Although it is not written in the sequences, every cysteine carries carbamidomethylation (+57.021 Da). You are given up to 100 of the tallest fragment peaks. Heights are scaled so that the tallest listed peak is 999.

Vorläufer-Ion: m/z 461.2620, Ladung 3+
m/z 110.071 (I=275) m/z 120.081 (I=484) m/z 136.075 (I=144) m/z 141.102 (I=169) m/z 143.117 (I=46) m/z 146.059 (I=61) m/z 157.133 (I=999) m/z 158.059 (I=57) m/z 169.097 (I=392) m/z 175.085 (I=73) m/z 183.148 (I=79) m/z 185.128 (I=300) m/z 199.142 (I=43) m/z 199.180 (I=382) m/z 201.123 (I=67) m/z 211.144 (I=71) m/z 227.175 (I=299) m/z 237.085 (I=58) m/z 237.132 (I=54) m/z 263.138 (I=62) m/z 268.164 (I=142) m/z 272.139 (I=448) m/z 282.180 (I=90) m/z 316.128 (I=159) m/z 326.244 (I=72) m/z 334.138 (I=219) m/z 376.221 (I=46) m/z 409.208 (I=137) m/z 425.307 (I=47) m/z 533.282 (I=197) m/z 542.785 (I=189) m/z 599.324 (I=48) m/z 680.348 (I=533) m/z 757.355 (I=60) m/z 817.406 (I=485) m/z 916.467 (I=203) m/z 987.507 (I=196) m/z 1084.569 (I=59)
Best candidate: AILPAVHFNRPF
Confidence in the match: high, 99%
Runners-up: -
Mods: none
Molecular formula: C67H100N18O14
Calculated monoisotopic mass: 1380.7666 Da
Error: -1.8 ppm
Backbone bonds with an ion: 8 of 11
Termini: one end was not made by the enzyme
Ion assignments: y2 263.138; y4 533.282; y5 680.348; y6 817.406; y6++ 409.208; y7 916.467; y8 987.507; y9 1084.569; y9++ 542.785; y10++ 599.324; b2 185.128; a2 157.133; internal PA-CO 141.102; internal PA 169.097; internal LP-CO 183.148; internal IL-CO 199.180; internal LP 211.144; internal IL 227.175; internal VH 237.132; internal PAV 268.164; internal LPA 282.180; H immonium 110.071; F immonium 120.081

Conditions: The protease used was trypsin. For these measurements the instrument was Q Exactive Plus.